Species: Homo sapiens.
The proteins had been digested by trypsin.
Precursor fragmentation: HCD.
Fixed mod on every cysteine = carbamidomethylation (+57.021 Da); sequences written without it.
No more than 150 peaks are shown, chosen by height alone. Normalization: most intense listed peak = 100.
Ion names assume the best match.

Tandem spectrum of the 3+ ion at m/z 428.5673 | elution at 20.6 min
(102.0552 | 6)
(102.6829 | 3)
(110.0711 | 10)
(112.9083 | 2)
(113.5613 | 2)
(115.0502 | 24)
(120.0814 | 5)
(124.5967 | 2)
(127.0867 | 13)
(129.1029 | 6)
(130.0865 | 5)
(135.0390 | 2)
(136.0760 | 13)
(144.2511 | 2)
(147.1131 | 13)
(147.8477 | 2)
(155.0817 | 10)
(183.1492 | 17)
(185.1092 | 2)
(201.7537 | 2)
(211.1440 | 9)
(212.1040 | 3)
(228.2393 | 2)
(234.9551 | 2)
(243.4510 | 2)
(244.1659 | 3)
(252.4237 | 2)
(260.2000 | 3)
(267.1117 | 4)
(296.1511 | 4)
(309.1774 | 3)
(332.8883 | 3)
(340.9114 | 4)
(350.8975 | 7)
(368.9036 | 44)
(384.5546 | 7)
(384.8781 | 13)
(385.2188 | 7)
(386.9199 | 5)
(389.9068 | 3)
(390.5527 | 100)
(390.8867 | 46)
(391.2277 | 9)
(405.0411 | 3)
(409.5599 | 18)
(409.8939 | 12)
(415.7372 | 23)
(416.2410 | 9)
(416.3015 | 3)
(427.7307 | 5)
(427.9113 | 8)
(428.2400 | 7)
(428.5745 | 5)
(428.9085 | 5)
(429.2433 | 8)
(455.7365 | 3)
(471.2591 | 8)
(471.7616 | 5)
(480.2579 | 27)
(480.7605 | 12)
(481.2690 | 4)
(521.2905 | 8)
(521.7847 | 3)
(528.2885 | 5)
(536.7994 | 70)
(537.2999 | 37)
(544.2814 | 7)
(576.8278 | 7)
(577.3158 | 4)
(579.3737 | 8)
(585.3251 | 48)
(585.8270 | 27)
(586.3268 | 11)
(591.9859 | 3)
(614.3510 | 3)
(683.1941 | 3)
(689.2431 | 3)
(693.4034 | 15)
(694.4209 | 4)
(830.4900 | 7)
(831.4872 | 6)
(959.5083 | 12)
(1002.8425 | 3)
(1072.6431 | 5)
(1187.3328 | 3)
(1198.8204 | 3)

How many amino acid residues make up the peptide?
Residue count: 11.

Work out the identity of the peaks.
102.06 imm(E), 110.07 imm(H), 115.05 b2, 127.09 internal GP-CO, 129.10 y1-H2O, 130.09 y1-NH3, 136.08 imm(Y), 147.11 y1, 155.08 internal GP, 183.15 internal PL-CO, 211.14 internal PL, 212.10 b3, 260.20 y2, 267.11 internal EH, 296.15 b6 2+, 390.55 y9 3+, 390.89 y9 3+ iso1, 409.56 y10 3+, 409.89 y10 3+ iso1, 415.74 y6 2+, 416.24 y6 2+ iso1, 416.30 y3, 471.26 y7-H2O 2+, 471.76 y7-H2O 2+ iso1, 480.26 y7 2+, 480.76 y7 2+ iso1, 528.29 y8-NH3 2+, 536.80 y8 2+, 537.30 y8 2+ iso1, 585.33 y9 2+, 585.83 y9 2+ iso1, 586.33 y9 2+ iso2, 693.40 y5, 959.51 y7

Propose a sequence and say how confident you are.
GGPLEHNYRLK
ID confidence: 99%
Other possibilities: n/a